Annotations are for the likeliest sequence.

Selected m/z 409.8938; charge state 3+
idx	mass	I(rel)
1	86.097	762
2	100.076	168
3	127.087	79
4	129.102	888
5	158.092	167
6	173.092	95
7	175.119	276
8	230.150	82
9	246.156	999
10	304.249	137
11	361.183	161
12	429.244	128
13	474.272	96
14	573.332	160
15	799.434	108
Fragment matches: 175.119 [y1]; 246.156 [y2]; 361.183 [y3]; 474.272 [y4]; 573.332 [y5]; 799.434 [y7]; 173.092 [b2]; 429.244 [b4]; 158.092 [y1-17]; 230.150 [int TK]; 86.097 [imm(L/I)]
Candidate: ATKQPEVIDAR
Assignment confidence: 0.99
Mods: none | Formula: C52H90N16O18 | Mass error: -1.9 ppm | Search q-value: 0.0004 | Measured neutral mass: 1226.660 Da | Order not shown by the fragments: A1-T2, K3-Q4, P5-E6

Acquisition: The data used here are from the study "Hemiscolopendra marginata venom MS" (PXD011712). Sampled organism(s): Hemiscolopendra marginata. Whole venom (5 ug) trypsin-digested (ProteoExtract kit), spiked with three E. coli standard proteins; nanoLC (Acclaim PepMap C18, 60 min gradient) on Q Exactive HF, data-dependent top-20 HCD, label-free. Sample conditions: material: whole venom; treatment: spiked with E. coli protein standards. Cleaved with trypsin.